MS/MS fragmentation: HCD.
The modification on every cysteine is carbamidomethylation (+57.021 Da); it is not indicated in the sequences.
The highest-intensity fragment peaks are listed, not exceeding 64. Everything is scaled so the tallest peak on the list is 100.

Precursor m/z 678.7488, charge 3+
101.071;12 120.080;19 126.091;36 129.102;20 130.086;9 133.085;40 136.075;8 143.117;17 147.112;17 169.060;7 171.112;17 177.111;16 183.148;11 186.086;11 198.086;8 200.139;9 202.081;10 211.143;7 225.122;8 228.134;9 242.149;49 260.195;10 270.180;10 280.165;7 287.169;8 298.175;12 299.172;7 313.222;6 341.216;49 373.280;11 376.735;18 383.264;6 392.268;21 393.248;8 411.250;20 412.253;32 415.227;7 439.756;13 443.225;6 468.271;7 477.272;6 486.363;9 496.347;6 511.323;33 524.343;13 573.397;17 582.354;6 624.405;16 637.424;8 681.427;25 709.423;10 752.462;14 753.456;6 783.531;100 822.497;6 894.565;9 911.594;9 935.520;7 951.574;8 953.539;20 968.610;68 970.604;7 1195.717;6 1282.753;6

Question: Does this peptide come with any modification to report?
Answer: Yep: acetylation on the N-terminus.

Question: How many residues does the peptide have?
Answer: 21 amino acid residues.

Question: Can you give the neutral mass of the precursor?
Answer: Using (m/z − 1.00728) × 3, the mass is 2033.225 Da.

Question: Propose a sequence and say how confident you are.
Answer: [Acetyl]-AKVAVLGASGGIGQPLSLLLK (confidence 0.99)

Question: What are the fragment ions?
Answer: y(7) = 783.531 | y(9) = 968.610 | b(2) = 242.149 | b(3) = 341.216 | b(5) = 511.323 | b(4) = 412.253 | b(7) = 681.427 | y(7)²⁺ = 392.268 | b(11) = 953.539 | b(9)-H2O²⁺ = 411.250 | y(1)-H2O = 129.102 | b(8)²⁺ = 376.735 | b(3)²⁺ = 171.112 | y(1) = 147.112 | y(5) = 573.397 | b(6) = 624.405 | b(8) = 752.462 | b(10)-H2O²⁺ = 439.756 | int(PLSLL) = 524.343 | int(PLS) = 298.175 | Q immonium = 101.071 | y(3) = 373.280 | int(PL-CO) = 183.148 | int(GQ) = 186.086 | int(VAV) = 270.180 | int(SGG) = 202.081 | y(2) = 260.195 | y(8)-NH3 = 894.565 | y(8) = 911.594 | y(4) = 486.363 | y(1)-NH3 = 130.086 | int(GGI) = 228.134 | int(PLSLLL) = 637.424 | y(9)-NH3 = 951.574 | b(2)-NH3 = 225.122 | int(PL) = 211.143 | b(11)-H2O = 935.520 | int(IGQ) = 299.172 | b(11)-H2O²⁺ = 468.271 | int(PLS-H2O) = 280.165 | b(11)²⁺ = 477.272 | a(3) = 313.222 | y(16)-H2O²⁺ = 753.456 | y(7)-H2O²⁺ = 383.264 | y(13) = 1282.753

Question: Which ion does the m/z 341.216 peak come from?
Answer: m/z: 341.216 | Ion: b(3) | Description: the first 3 residues (AKV), charge 1+

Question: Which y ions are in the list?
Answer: y1, y2, y3, y4, y5, y7, y8, y9 and y13.

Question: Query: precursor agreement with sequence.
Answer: A theoretical m/z of 678.7489 puts the error at -0.1 ppm.

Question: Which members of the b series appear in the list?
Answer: b2, b3, b4, b5, b6, b7, b8 and b11.